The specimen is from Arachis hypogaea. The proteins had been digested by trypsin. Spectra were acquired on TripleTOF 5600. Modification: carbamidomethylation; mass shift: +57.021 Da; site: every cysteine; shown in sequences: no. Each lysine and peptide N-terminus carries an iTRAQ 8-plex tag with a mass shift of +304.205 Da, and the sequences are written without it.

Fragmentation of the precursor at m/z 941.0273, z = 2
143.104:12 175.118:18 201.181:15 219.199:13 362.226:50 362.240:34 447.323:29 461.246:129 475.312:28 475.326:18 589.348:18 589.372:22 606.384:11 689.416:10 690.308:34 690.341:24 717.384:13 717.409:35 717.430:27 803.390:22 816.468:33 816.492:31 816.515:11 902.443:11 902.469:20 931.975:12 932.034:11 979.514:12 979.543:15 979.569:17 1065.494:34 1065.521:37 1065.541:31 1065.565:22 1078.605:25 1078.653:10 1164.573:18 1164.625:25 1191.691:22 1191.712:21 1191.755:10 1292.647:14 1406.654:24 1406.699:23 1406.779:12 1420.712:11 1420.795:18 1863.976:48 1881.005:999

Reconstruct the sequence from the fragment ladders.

The precursor appears at m/z 941.0273 with charge 2+; its neutral mass is 1880.040 Da.

Take water plus a proton (19.018) as the start and read the y series from the C-terminus:
y1 175.118: +156.100 = R
y ion 461.246: +286.128 = a gap of unknown composition
y ion 690.308: +229.062 = a gap, perhaps D + N
y ion 803.390: +113.082 = L/I
y ion 902.469: +99.079 = V
y ion 1065.541: +163.072 = Y
y ion 1406.699: +341.158 = a gap of unknown composition
Intact peptide (MH+) less the final y ion: 474.35 = a gap of unknown composition

b ions read from the N-terminal end; the starting point is a proton (1.007):
b1 362.240: +361.233 = G with the terminal +304.21
b2 475.312: +113.072 = L/I
b3 589.372: +114.060 = N
b4 717.430: +128.058 = Q
b5 816.492: +99.062 = V
b6 979.543: +163.051 = Y
b7 1078.605: +99.062 = V

Result: GLNQVYVL(229.062 Da)(286.128 Da)R, incomplete where a mass is shown. Mass does not tell L from I, so L stands for either.

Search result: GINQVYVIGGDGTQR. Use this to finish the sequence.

The gap of 229.062 is GGD, calculated 229.070.
The gap of 286.128 is GTQ, calculated 286.128.
Whole peptide: calculated 1880.006 Da, measured 1880.040.

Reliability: firm
Matched peaks:
* 175.12 = y1
* 461.25 = y4
* 690.31 = y7
* 803.39 = y8
* 902.47 = y9
* 1065.54 = y10
* 1292.65 = y12
* 1406.70 = y13
* 362.24 = b1
* 475.31 = b2
* 589.37 = b3
* 717.43 = b4
* 816.49 = b5
* 979.54 = b6
* 1078.61 = b7
* 1191.71 = b8
* 1420.80 = b11
* 447.32 = a2
* 1881.01 = prec